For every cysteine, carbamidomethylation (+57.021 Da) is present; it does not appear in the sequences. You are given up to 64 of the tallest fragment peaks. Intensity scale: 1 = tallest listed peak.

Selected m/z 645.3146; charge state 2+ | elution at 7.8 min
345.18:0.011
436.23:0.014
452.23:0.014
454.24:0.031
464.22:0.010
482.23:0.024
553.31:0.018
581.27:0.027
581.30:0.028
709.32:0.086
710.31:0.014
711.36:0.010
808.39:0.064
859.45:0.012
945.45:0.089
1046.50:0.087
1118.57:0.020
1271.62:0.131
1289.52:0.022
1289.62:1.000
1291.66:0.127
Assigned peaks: y3 +NYR at 452.23; y4 +E at 581.27; y5 +Q at 709.32; y6 +V at 808.39; y7 +H at 945.45; y8 +T at 1046.50; b4 at 345.18; b5 +H at 482.23; b6 +V at 581.30; b5-H2O at 464.22; a5 at 454.24; prec at 1289.62
Call: GSVTHVQENYR, 0.99
Modifications: none | Theoretical neutral mass: 1288.6160 Da | Mass error: -1.1 ppm | Bond coverage: 6 of 10 | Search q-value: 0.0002 | Source protein: Aldo/keto reductase (Amuc_1775, B2UMN7) | Position in protein: 236-246 | Species: Akkermansia muciniphila | Measured neutral mass: 1288.615 Da | Cleavage: one end was not made by the enzyme | Order not fixed by the main ion series: G1-V3, N9-R11

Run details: Sampled organism(s): Akkermansia muciniphila ATCC BAA-835. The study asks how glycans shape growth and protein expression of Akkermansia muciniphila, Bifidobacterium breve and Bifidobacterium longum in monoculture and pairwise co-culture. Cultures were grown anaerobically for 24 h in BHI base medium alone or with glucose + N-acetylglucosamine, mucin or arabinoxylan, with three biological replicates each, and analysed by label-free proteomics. The proteins were cleaved with trypsin. Source instrument: timsTOF Pro.